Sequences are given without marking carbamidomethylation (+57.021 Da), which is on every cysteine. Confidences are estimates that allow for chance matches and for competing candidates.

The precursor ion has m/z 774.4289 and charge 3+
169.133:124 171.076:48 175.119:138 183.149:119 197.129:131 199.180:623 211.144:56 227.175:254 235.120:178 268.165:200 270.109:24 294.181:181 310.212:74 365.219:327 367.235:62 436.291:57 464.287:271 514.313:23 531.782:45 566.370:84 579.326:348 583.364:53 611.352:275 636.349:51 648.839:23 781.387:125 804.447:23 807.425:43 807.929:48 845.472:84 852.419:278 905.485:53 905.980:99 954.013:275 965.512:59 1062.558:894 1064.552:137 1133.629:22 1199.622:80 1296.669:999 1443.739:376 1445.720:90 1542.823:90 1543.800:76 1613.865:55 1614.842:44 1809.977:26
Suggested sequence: LITSPPVAVFPHPLASDLSFGR
Est. probability: 99%
Competing matches: none
PTMs: none
Molecular formula: C109H169N27O29
Mass error: +3.0 ppm
Explained peaks:
  169.133 PV-CO internal
  175.119 y1
  183.149 PL-CO internal
  197.129 PV internal
  199.180 a2
  211.144 PL internal
  227.175 b2
  235.120 PH internal
  268.165 PVA internal
  294.181 PPV internal
  310.212 b3-H2O
  365.219 PPVA internal
  367.235 PVAV internal
  464.287 PPVAV internal
  531.782 y10(2+)
  579.326 y5
  611.352 PPVAVF internal
  648.839 y12(2+)
  781.387 y7
  807.425 y15(2+)
  807.929 y15(2+) 13C
  852.419 y8
  905.485 y17(2+)
  905.980 y17(2+) 13C
  954.013 y18(2+)
  965.512 y9
  1062.558 y10
  1199.622 y11
  1296.669 y12
  1443.739 y13
  1542.823 y14
  1809.977 y17

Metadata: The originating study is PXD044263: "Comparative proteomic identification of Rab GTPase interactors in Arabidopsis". Source species: Arabidopsis thaliana. Experimental condition: strain: Col-0; material: roots; treatment: naphthyl acetic acid; dose: 5 µM; time: 3 days after treatment (17 days growth); medium: 0.3x Murashige and Skoog, 1% sucrose, liquid; extract: anti-GFP co-immunoprecipitation of crosslinked microsomes. Enzyme: trypsin. Instrument | Q Exactive.